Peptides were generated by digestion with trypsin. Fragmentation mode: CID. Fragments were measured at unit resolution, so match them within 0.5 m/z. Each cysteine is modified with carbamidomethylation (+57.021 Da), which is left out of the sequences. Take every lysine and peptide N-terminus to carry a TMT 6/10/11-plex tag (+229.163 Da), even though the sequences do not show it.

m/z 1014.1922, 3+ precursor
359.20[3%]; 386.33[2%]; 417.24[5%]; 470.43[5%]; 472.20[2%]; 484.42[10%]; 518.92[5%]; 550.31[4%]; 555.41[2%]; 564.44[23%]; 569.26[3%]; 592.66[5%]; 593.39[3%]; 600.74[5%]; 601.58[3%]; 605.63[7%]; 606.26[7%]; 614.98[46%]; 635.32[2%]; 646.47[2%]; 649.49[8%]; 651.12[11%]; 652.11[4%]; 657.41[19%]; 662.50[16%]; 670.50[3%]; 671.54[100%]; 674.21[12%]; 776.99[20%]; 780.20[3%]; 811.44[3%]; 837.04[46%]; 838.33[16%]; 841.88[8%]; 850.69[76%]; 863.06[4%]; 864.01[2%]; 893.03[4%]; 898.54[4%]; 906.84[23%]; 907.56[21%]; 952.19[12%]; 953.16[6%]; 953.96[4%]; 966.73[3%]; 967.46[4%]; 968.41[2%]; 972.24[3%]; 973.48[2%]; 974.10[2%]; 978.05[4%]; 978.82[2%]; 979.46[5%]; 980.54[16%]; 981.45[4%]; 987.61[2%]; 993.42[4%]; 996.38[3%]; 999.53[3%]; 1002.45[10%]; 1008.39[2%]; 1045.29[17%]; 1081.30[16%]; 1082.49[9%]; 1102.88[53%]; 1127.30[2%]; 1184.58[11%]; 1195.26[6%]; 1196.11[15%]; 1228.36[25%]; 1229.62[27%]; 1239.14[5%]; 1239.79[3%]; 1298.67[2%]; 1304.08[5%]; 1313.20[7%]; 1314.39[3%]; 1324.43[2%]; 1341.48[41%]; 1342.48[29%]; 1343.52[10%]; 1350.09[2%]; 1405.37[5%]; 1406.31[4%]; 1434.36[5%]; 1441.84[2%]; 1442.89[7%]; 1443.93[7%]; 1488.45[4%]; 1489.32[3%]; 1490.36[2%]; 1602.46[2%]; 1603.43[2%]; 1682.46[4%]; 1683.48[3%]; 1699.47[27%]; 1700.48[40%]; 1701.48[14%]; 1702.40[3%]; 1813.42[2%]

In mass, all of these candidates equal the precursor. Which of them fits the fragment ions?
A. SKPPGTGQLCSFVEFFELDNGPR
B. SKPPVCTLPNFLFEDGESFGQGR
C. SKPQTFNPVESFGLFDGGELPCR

B, namely SKPPVCTLPNFLFEDGESFGQGR.

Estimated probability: 99%
What each peak is: 651.12 = y6, 780.20 = y7, 837.04 = y8, 952.19 = y9, 1081.30 = y10, 1488.45 = y13, 1602.46 = y14, 1699.47 = y15, 674.21 = b2, 967.46 = b5, 484.42 = b5^2+, 1127.30 = b6, 564.44 = b6^2+, 776.99 = b10^2+, 980.54 = b13^2+, 1045.29 = b14^2+, 1102.88 = b15^2+, 1196.11 = b17^2+, 1239.14 = b18^2+, 614.98 = y11^2+ or b7^2+, 671.54 = y12^2+ or b8^2+, 850.69 = y15^2+ or b11^2+, 906.84 = y16^2+ or b12^2+, 1228.36 = y11 or b7, 1341.48 = y12 or b8, 652.11 = y6 13C, 953.16 = y9 13C, 968.41 = b5 13C, 1082.49 = y10 13C, 1489.32 = y13 13C, 1603.43 = y14 13C